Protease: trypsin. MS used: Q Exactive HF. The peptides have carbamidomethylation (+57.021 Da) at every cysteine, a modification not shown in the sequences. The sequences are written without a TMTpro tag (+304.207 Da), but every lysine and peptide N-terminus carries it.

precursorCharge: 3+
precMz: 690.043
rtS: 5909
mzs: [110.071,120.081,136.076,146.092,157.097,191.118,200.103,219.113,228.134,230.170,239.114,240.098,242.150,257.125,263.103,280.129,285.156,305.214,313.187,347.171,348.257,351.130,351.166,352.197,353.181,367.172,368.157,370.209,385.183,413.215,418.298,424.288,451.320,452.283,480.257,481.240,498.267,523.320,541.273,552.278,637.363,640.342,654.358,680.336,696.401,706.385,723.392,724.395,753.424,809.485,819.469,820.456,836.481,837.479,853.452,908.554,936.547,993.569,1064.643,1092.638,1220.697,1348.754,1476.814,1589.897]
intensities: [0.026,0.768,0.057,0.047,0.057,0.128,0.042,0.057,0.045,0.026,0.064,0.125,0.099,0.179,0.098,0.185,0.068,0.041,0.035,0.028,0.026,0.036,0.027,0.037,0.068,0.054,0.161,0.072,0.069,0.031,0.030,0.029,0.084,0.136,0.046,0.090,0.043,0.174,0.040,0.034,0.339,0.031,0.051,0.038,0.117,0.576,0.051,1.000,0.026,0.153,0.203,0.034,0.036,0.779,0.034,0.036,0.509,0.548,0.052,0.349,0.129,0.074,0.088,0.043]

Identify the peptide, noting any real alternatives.
FANSLVGVQQQLQAFN (confidence 99%)

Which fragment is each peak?
y2 280.129
y3 351.166
b1 452.283
b2 523.320
b3 637.363
b4 724.395
b5 837.479
b6 936.547
b7 993.569
b8 1092.638
b9 1220.697
b10 1348.754
b11 1476.814
b12 1589.897
y2-NH3 263.103
b4-H2O 706.385
b5-H2O 819.469
b5-NH3 820.456
a1 424.288
a4 696.401
a5 809.485
a6 908.554
a8 1064.643
int(VG) 157.097
int(AF-CO) 191.118
int(QA) 200.103
int(AF) 219.113
int(VQ) 228.134
int(QL) 242.150
int(QQ) 257.125
int(GVQ) 285.156
int(LQA) 313.187
int(QAF) 347.171
int(QQL) 370.209
int(QQQ) 385.183
int(GVQQ) 413.215
int(QQQL) 498.267
immonium F 120.081
intact tag 305.214

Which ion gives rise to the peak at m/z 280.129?
m/z 280.129 = y2; the last 2 residues (FN), charge 1+.

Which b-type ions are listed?
b1, b2, b3, b4, b5, b6, b7, b8, b9, b10, b11 and b12.

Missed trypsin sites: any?
No, none.

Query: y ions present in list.
y2 and y3.